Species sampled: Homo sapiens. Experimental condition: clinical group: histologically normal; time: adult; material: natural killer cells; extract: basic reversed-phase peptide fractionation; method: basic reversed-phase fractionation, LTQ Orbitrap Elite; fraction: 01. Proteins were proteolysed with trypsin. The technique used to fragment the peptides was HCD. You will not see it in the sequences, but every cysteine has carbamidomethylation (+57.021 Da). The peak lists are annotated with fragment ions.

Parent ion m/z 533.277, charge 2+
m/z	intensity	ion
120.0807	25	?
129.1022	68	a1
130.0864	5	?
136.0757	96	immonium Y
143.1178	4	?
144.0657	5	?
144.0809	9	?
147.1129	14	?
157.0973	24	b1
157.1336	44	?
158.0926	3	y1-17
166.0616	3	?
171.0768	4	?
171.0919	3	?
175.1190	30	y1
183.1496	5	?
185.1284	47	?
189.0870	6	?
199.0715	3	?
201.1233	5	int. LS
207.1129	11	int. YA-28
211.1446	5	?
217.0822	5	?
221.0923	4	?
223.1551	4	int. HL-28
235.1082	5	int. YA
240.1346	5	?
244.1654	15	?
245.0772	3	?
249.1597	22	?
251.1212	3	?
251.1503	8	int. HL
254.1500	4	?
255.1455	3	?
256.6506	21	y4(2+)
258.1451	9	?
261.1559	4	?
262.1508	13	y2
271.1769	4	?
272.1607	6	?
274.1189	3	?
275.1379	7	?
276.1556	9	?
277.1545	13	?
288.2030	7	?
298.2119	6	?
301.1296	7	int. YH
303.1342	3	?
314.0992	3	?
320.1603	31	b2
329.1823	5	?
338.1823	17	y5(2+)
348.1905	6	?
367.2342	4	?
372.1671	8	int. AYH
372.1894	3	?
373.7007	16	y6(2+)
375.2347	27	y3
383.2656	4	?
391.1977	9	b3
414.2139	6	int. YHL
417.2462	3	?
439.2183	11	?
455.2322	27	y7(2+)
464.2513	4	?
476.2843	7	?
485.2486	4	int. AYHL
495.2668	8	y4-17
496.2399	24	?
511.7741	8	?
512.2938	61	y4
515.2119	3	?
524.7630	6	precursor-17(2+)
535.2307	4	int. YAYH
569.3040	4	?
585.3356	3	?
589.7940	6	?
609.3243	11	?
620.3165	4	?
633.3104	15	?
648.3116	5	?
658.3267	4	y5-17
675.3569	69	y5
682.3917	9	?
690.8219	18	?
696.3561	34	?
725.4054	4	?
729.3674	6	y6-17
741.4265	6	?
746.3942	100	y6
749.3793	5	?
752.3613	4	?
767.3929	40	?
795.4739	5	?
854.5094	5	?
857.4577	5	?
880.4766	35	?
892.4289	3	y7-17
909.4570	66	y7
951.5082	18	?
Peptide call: (carb)-LYAYHLSR - 0.99
Mods: carbamylation on the N-terminus
Chemical formula: C49H72N14O13
Monoisotopic mass: 1064.5403 Da
Intensity explained: 55%
Source protein: Dipeptidyl peptidase 3 (DPP3, Q9NY33)
Residues: 32-39
Protein's organism: Homo sapiens
Measured neutral mass: 1064.539 Da